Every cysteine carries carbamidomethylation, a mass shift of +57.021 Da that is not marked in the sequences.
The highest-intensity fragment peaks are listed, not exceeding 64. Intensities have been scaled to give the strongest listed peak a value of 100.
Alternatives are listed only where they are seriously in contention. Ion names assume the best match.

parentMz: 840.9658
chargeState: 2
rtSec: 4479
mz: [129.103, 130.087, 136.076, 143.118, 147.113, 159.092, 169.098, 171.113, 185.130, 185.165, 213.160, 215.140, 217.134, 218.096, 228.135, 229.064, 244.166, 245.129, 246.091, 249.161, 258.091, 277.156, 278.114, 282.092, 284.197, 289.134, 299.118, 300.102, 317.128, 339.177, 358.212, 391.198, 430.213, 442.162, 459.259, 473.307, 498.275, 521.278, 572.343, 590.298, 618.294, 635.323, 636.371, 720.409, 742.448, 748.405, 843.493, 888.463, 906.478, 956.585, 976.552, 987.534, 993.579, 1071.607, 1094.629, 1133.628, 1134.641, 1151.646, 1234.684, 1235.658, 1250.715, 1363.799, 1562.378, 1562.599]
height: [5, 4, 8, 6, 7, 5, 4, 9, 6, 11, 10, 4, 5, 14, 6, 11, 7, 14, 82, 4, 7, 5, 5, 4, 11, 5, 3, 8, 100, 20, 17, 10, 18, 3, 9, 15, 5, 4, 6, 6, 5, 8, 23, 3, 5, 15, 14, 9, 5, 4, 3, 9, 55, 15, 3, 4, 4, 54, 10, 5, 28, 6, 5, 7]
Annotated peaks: 147.11 -> y1 +K, 244.17 -> y2 +P, 358.21 -> y3 +N, 459.26 -> y4 +T, 572.34 -> y5 +L, 742.45 -> y7 +GI, 843.49 -> y8 +T, 956.59 -> y9 +I, 1071.61 -> y10 +D, 1234.68 -> y11 +Y, 171.11 -> b2 +GI, 284.20 -> b3 +L, 129.10 -> y1-H2O, 130.09 -> y1-NH3, 143.12 -> a2, 136.08 -> immonium Y
Assignment: GILYYDITGILTNPK (prob. 99%)
PTMs: none | Chemical formula: C79H125N17O23 | Explained intensity: 18% | Bond coverage: 12 of 14 | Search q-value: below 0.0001 | Precursor neutral mass: 1679.917 Da
Likely also present: NMALVGTPFIYNLVK (2+, m/z 840.46): 246.09 -> b2, 317.13 -> b3, 430.21 -> b4, 473.31 -> y4, 636.37 -> y5, 993.58 -> y8, 1094.63 -> y9, 1151.65 -> y10, 1250.72 -> y11, 1363.80 -> y12

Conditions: Digestion was done with trypsin. Data were collected on Q Exactive.